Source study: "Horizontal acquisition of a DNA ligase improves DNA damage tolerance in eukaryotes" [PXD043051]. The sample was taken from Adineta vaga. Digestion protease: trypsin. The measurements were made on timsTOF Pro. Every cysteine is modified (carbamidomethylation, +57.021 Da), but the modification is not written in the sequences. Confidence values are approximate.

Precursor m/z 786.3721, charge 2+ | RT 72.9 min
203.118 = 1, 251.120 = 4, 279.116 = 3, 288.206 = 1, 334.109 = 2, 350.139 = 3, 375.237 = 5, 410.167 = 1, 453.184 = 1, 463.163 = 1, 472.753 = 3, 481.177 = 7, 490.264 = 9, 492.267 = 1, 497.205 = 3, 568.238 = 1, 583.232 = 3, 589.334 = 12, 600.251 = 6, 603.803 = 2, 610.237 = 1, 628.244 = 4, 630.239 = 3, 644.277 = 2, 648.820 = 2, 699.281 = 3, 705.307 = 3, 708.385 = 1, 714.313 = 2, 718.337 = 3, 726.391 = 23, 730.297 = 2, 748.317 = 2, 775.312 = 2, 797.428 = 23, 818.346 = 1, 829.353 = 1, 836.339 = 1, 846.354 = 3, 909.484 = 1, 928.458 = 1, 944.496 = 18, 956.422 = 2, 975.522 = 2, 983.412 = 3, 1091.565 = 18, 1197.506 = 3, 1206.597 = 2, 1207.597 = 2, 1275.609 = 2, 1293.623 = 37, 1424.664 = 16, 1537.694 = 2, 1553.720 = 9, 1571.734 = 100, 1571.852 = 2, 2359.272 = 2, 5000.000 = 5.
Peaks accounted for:
m/z 251.120: a2
m/z 279.116: b2
m/z 288.206: y2
m/z 334.109: MSD internal
m/z 375.237: y3
m/z 453.184: a4
m/z 463.163: b4-H2O
m/z 472.753: y8 2+
m/z 481.177: b4
m/z 490.264: y4
m/z 497.205: SDFF internal
m/z 589.334: y5
m/z 600.251: a5
m/z 603.803: y10 2+
m/z 610.237: b5-H2O
m/z 628.244: b5
m/z 708.385: y6-H2O
m/z 726.391: y6
m/z 775.312: b6
m/z 797.428: y7
m/z 846.354: b7
m/z 944.496: y8
m/z 983.412: b8
m/z 1091.565: y9
m/z 1197.506: b10
m/z 1206.597: y10
m/z 1207.597: y10 iso1
m/z 1275.609: y11-H2O
m/z 1293.623: y11
m/z 1424.664: y12
m/z 1571.734: precursor
Peptide: FMSDFFAHVDSLR (confidence 99%)
Modifications: none | Molecular formula: C72H102N18O20S | Monoisotopic mass: 1570.7238 Da | Share of listed intensity explained: 84% | Precursor neutral mass: 1570.730 Da